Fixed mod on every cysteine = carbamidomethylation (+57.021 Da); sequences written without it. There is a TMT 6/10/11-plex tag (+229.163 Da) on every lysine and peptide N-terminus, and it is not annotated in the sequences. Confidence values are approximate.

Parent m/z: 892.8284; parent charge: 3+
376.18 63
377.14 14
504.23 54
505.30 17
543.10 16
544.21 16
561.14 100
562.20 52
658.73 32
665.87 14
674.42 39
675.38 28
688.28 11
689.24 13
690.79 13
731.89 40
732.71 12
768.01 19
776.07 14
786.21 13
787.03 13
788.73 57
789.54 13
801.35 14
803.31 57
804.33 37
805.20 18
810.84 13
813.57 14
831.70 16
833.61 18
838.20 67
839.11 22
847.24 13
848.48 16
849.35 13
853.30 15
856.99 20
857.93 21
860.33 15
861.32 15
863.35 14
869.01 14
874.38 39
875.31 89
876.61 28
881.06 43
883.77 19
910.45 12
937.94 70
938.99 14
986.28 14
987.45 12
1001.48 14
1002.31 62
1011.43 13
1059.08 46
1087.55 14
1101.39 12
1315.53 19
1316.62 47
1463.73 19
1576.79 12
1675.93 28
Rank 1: ECDGLVDALIFIVQAEIGQK
Conf.: firm
Elemental formula: C114[13C]8H200N26[15N]2O36S; Theoretical neutral mass: 2675.4610 Da; Precursor mass error: +0.9 ppm; Cleavages seen: 10 of 19; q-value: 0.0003; Precursor neutral mass: 2675.463 Da; Order not fixed by the main ion series: E1-I10
Peak labels: y1 = 376.18; y2 = 504.23; y3 = 561.14; y4 = 674.42; y5 = 803.31; y6 = 874.38; y8 = 1101.39; b10 = 1315.53; b10 2+ = 658.73; b11 2+ = 731.89; b12 2+ = 788.73; b13 2+ = 838.20; b15 2+ = 937.94; b18 2+ = 1087.55; y3-NH3 = 544.21; y7 or b16 2+ = 1002.31; y1 M+1 = 377.14; y2 M+1 = 505.30

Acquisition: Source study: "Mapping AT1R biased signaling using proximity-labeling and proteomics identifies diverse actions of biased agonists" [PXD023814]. Taxonomy: Homo sapiens. Recorded for this sample: material: cells (streptavidin-enriched proximity-labeled proteins); genotype: doxycycline-inducible AT1R-APEX overexpression; extract: biotin-streptavidin enrichment; method: TMT multiplexed labeling, Orbitrap. Peptides were produced with trypsin as the protease. The fragments were produced by CID. Fragments were measured at unit resolution, so match them within 0.5 m/z.